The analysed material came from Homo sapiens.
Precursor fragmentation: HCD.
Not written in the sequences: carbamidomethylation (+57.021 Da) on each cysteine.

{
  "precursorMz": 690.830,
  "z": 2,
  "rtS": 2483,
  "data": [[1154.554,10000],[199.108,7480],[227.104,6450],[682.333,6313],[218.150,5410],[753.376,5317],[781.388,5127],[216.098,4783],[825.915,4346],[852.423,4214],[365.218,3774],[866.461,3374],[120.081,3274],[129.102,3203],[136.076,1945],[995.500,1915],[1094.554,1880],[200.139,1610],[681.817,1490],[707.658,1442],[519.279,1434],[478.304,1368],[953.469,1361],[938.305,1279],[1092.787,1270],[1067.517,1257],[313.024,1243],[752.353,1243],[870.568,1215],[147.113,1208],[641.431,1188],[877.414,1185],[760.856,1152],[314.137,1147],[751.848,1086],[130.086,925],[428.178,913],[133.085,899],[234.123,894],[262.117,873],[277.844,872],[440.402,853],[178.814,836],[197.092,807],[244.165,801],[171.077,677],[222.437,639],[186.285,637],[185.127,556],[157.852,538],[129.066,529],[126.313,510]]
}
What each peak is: 1154.554 is y11+, 199.108 is a2+, 227.104 is b2+, 218.150 is y2+, 781.388 is y7+, 216.098 is int NT, 852.423 is y8+, 365.218 is y3+, 120.081 is imm. F, 129.102 is y1-H2O+, 200.139 is y2-H2O+, 681.817 is precursor-H2O++, 478.304 is y4+, 953.469 is y9+, 1067.517 is y10+, 147.113 is y1+, 314.137 is b3+, 130.086 is y1-NH3+, 428.178 is b4+, 129.066 is int AG
Candidate sequences:
1. PESNTAGMDIFAK - confident, 99%
PTMs: none | Elemental formula: C59H93N15O21S | Calculated mass: 1379.6391 Da | Intensity explained: 57% | Bond coverage: 9 of 12 | Protein: Chloride intracellular channel protein 4 (CLIC4, Q9Y696) | Residues: 112-124 | Measured neutral mass: 1379.645 Da